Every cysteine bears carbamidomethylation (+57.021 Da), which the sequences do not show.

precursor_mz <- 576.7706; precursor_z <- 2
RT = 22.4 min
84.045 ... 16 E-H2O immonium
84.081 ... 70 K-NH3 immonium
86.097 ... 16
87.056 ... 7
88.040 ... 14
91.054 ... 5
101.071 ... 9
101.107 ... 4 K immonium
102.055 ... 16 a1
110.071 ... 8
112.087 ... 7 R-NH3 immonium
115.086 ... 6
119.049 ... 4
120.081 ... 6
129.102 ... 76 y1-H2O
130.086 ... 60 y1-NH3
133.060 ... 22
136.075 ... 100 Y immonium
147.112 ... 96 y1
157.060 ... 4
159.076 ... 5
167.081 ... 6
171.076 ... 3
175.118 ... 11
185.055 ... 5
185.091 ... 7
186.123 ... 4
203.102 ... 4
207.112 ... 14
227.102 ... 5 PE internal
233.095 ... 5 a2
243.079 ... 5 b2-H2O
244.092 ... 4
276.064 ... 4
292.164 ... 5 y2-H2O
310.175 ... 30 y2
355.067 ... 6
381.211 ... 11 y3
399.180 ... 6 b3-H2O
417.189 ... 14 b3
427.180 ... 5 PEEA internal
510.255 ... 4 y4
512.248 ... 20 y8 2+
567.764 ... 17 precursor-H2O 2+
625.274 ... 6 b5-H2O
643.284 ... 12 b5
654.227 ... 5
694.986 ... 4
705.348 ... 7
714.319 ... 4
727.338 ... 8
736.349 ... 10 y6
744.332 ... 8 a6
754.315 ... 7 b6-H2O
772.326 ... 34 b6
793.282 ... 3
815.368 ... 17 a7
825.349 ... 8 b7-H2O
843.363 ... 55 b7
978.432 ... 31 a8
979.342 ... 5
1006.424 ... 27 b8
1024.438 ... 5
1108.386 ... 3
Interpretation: EMRPEEAYK
Assignment confidence: 0.99
Molecular formula: C49H77N13O17S
Monoisotopic mass: 1151.5281 Da
Mass error: -1.3 ppm
Explained intensity: 79%
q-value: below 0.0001
Species: Sparus aurata
Order not shown by the fragments: M2-R3, P4-E5

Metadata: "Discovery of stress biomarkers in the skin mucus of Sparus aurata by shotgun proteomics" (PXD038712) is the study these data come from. organism=Sparus aurata. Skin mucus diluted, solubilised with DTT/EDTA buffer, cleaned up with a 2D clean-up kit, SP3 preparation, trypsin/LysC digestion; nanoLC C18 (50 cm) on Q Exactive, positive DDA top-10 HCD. Enzyme used for proteolysis: trypsin. MS/MS acquired on Q Exactive.